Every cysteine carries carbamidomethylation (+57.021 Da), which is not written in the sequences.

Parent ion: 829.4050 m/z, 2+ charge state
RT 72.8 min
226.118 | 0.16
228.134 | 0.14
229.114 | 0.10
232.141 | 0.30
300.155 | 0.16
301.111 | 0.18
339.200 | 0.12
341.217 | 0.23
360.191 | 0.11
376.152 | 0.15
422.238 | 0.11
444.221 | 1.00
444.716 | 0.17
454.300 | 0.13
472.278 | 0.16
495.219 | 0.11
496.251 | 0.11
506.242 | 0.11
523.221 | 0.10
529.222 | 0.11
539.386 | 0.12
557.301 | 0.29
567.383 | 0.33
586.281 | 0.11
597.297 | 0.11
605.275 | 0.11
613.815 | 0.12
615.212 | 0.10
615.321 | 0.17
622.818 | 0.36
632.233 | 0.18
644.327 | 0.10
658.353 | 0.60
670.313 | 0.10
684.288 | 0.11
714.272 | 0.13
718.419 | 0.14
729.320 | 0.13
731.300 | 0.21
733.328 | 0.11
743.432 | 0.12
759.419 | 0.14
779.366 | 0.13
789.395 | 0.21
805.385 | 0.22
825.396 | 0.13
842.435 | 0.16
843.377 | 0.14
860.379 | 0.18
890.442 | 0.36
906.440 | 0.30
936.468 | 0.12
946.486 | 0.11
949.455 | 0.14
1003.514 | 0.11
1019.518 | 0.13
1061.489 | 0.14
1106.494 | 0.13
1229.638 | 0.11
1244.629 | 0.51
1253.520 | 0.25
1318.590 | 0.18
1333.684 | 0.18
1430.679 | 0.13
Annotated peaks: none made
Best hit: no confident match
Measured neutral mass: 1656.795 Da

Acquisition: Biological source: Arabidopsis thaliana. Sample details: extract: IgG bead affinity purification, in-gel tryptic digest. Enzyme used for proteolysis: trypsin. Data acquired on maXis.